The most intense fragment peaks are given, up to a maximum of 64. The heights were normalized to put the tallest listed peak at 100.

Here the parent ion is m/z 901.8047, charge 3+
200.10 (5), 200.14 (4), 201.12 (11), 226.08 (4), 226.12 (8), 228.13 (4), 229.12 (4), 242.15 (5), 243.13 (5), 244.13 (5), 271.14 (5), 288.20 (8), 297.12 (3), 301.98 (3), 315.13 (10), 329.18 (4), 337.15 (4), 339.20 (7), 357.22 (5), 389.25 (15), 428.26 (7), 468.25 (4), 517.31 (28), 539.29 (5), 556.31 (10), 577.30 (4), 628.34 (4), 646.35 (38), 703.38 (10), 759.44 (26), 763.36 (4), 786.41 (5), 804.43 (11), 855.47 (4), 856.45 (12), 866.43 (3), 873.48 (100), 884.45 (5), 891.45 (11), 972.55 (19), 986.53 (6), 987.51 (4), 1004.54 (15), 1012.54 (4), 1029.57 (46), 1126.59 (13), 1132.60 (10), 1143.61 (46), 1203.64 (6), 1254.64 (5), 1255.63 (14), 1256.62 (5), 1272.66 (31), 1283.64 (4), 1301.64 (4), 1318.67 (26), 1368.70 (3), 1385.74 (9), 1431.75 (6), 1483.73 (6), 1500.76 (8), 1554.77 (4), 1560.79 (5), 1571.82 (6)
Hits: {"DKLAQFTSLQADLENGVNLEQTIR": "98%"}
Calculated mass: 2702.3875 Da; Mass error: +1.8 ppm; Matched intensity: 92%; Bonds covered: 19 of 23; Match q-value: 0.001; Measured neutral mass: 2702.392 Da; Stretches of unproven order: D1-K2, L3-Q5, I23-R24
Assignments:
288.20: y2
389.25: y3
517.31: y4
646.35: y5
759.44: y6
873.48: y7
972.55: y8
1029.57: y9
1143.61: y10
1272.66: y11
1385.74: y12
1500.76: y13
786.41: y14²⁺
244.13: b2
556.31: b5
703.38: b6
804.43: b7
891.45: b8
1004.54: b9
1132.60: b10
1203.64: b11
1318.67: b12
1431.75: b13
1560.79: b14
866.43: b16²⁺
855.47: y7-H2O
856.45: y7-NH3
1012.54: y9-NH3
1126.59: y10-NH3
1254.64: y11-H2O
1255.63: y11-NH3
1368.70: y12-NH3
1483.73: y13-NH3
1554.77: y14-NH3
226.12: b2-H2O
339.20: b3-H2O
539.29: b5-NH3
986.53: b9-H2O
987.51: b9-NH3
1301.64: b12-NH3
200.10: internal AQ
200.14: internal NL-CO
201.12: internal SL
228.13: internal NL
229.12: internal DL
242.15: internal LQ
243.13: internal LE
271.14: internal NGV
315.13: internal QAD
329.18: internal SLQ

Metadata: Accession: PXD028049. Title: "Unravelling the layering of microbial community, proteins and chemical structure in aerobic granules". The sample: organism: microbial community (aerobic granular sludge); extract: cation exchange resin layer extraction, protein. Cleaved with trypsin. Recorded on Q Exactive HF.